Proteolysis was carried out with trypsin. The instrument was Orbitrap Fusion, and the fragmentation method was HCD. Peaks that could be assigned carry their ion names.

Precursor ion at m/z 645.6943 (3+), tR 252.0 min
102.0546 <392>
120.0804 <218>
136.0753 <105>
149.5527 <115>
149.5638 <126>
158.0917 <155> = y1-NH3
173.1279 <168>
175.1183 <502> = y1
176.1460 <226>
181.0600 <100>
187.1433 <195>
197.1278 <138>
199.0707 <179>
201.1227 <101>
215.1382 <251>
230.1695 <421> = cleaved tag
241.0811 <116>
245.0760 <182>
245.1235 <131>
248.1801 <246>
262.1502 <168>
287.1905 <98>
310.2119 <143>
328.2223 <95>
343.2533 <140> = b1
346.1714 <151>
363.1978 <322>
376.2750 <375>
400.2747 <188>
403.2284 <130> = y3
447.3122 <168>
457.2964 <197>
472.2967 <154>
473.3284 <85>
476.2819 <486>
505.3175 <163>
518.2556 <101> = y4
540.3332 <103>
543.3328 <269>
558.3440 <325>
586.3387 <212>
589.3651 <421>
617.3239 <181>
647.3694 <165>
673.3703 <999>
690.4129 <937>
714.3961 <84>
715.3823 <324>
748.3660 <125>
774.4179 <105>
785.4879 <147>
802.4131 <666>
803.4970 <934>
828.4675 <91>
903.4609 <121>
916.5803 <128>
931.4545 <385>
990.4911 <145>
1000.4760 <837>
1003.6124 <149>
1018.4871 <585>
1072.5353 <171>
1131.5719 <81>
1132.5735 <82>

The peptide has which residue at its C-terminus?
Arginine (R)

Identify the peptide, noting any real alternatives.
[TMT6plex]-LPPPLGLSPC[Carbamidomethyl]RDDLR
Estimated probability: 95%
Further peaks fit a co-eluting peptide: [TMT6plex]-GLGTDEESILTLLTSR (3+), giving y2 (262.1502) | y3 (363.1978) | b2 (400.2747) | b3 (457.2964) | y4 (476.2819) | b4 (558.3440) | y5 (589.3651) | b5 (673.3703) | y6 (690.4129) | b6 (802.4131) | y7 (803.4970) | y8 (916.5803) | b7 (931.4545) | y9 (1003.6124) | b8 (1018.4871) | b9 (1131.5719)